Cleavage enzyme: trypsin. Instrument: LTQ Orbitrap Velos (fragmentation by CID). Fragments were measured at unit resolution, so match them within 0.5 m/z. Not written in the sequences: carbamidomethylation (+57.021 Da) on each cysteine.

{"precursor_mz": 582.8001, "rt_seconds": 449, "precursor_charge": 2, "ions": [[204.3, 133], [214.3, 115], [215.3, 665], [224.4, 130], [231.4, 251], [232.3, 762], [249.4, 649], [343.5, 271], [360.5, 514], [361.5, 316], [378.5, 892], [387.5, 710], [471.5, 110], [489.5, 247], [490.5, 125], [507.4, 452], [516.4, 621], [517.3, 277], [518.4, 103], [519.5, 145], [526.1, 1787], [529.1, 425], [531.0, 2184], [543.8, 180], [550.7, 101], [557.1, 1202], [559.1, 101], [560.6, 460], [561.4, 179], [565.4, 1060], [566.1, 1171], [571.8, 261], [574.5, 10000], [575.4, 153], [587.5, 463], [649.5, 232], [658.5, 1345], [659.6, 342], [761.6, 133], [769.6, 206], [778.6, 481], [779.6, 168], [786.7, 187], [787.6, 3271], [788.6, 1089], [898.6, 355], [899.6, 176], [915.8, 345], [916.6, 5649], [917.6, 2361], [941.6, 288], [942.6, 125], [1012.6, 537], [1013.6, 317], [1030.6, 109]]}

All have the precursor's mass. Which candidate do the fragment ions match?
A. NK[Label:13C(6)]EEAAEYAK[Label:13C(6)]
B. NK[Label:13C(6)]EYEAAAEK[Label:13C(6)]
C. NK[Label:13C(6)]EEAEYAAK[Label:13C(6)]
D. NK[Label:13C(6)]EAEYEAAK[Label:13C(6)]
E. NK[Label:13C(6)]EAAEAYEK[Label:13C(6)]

A fits best.

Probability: 99%
Fragment matches:
ion	m/z
b2-H2O	231.4
b2-NH3	232.3
b2	249.4
b3-H2O	360.5
b3	378.5
y3	387.5
b4-H2O	489.5
b4	507.4
y4	516.4
y4 M+1	517.3
y9 2+	526.1
b5-H2O	560.6
y5	587.5
b6	649.5
y6	658.5
y6 M+1	659.6
y7-H2O	769.6
b7	778.6
b7 M+1	779.6
y7	787.6
y7 M+1	788.6
y8-H2O	898.6
y8	916.6
y8 M+1	917.6
b8	941.6
b8 M+1	942.6
b9	1012.6
b9 M+1	1013.6